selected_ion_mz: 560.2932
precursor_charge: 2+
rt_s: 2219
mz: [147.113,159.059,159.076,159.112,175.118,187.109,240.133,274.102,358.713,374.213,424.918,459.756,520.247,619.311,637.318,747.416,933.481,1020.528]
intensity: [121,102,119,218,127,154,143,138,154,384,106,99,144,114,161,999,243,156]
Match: VSADPEFARK
Probability: 90%
Theoretical neutral mass: 1118.5720 Da
Intensity explained: 68%
Source protein: Carbonyl reductase [NADPH] 2 (Cbr2, P08074)
Location: 190-199
Species: Mus musculus
Precursor neutral mass: 1118.572 Da
Peak assignments:
147.113	y1
159.076	int(SA)
159.112	a2
187.109	b2
240.133	b3-H2O
274.102	int(SAD)
374.213	y6++
747.416	y6
933.481	y8

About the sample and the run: Origin (species): Mus musculus. Protease used: trypsin. The instrument in this experiment was Orbitrap Exploris 480; ions were fragmented by HCD.